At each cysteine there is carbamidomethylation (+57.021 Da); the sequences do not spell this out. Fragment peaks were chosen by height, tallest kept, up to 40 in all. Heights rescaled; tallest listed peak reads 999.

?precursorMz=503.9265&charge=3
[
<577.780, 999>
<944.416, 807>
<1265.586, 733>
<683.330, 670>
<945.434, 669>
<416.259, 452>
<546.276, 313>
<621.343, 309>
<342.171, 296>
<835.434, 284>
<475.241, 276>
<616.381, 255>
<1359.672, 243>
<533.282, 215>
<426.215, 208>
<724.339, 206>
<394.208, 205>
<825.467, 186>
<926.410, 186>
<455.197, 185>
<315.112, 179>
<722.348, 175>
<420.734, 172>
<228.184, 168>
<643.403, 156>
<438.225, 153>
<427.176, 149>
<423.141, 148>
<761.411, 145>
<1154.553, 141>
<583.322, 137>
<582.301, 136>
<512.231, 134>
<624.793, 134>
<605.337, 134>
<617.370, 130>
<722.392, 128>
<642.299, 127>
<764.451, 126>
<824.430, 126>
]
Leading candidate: LLEPITCHAWNR
Confidence: confident
Alternatives: none close
Molecular formula: C67H104N20O18S
Calculated mass: 1508.7558 Da
Error: +1.2 ppm
Bonds covered: 6 of 11
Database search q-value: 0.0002
Protein: Actin-related protein 2/3 complex subunit 1A (ARPC1A, Q92747)
Residues: 7-18
Specificity: one end was not made by the enzyme
Peak assignments:
y5(2+)	342.171
y3	475.241
int(ITCH)	512.231
y4	546.276
y9(2+)	577.780
y10(2+)	642.299
y5	683.330
y7-18	926.410
y7	944.416
y9	1154.553
y10-18	1265.586

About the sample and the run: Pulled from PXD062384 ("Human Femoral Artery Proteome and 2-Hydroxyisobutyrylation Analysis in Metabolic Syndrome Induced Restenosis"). Sample from Homo sapiens. Peptides were produced with trypsin as the protease. Acquisition was done on timsTOF Pro. Peaks come from MaxQuant's processed lists, in which most multiply charged fragments are given as 1+.